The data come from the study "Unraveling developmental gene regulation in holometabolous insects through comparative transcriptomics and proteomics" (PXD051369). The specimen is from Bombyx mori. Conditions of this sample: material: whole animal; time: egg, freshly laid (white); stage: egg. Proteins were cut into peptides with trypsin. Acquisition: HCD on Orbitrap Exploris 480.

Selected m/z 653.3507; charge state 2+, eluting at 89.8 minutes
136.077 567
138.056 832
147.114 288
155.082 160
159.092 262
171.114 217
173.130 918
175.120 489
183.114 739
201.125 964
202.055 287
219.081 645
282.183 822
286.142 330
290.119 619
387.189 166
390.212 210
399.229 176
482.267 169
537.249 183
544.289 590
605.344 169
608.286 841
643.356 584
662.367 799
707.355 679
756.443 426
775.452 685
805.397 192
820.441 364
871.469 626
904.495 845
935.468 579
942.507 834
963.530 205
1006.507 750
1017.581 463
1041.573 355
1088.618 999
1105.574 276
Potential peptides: {"VTVADLVAM[Oxidation]GTGR": "very strong"}
Mods: oxidation on M9 | Chemical formula: C54H96N16O19S | Calculated monoisotopic mass: 1304.6758 Da | Error: +8.4 ppm | Cleavages seen: 9 of 12 | Residues the ladder does not order: V1-T2, G10-G12
Peak labels: 175.120 [y1], 390.212 [y4], 537.249 [y5], 608.286 [y6], 707.355 [y7], 820.441 [y8], 935.468 [y9], 1006.507 [y10], 1105.574 [y11], 201.125 [b2], 643.356 [y7-CH4SO], 756.443 [y8-CH4SO], 871.469 [y9-CH4SO], 942.507 [y10-CH4SO], 1041.573 [y11-CH4SO], 544.289 [y11-H2O(2+)], 183.114 [b2-H2O], 282.183 [b3-H2O], 173.130 [a2], 171.114 [internal VA], 219.081 [internal AM[Oxidation]], 286.142 [internal VAD], 387.189 [internal TVAD], 399.229 [internal VADL]